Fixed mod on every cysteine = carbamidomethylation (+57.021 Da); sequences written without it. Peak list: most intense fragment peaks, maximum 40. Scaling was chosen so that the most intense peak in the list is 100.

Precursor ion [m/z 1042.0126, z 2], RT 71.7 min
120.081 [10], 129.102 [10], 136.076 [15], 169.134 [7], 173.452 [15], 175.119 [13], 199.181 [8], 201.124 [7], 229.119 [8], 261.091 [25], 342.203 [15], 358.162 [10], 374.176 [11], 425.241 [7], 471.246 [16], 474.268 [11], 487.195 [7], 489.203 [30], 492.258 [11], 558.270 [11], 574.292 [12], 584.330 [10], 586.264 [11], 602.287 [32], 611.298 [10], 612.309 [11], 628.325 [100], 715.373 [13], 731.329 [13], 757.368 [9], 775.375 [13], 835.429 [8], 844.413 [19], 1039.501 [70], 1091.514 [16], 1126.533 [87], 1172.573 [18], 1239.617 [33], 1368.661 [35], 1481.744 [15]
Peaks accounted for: 175.119 [y_1 +R] | 628.325 [y_5] | 757.368 [y_6 +E] | 1039.501 [y_9 +PNA] | 1126.533 [y_10 +S] | 1239.617 [y_11 +I] | 1368.661 [y_12 +E] | 1481.744 [y_13 +I] | 261.091 [b_2 +ME] | 374.176 [b_3 +L] | 489.203 [b_4 +D] | 602.287 [b_5 +L] | 715.373 [b_6 +I] | 844.413 [b_7 +E] | 611.298 [y_5-NH3] | 574.292 [a_5] | 201.124 [int(IS)] | 229.119 [int(LD)] | 342.203 [int(LDL)] | 358.162 [int(ELD)] | 471.246 [int(ELDL)]
Peptide matches:
* MELDLIEISPNAEPPVCR, secure
Modifications: only the fixed ones
Formula: C89H147N23O30S2
Precursor mass error: -0.9 ppm
Matched intensity: 73%
Cleavages seen: 11 of 17
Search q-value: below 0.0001

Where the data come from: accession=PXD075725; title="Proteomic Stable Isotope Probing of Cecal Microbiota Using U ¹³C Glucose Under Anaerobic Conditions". Conditions of this sample: organism: mouse cecal microbiota; treatment: 100% U-13C glucose labelling; medium: deoxygenated M9 medium with 0.3 g/L sodium thioglycolate; setting: anaerobic incubation. The proteins underwent trypsin digestion. Instrument and fragmentation method: Orbitrap Fusion Lumos, HCD.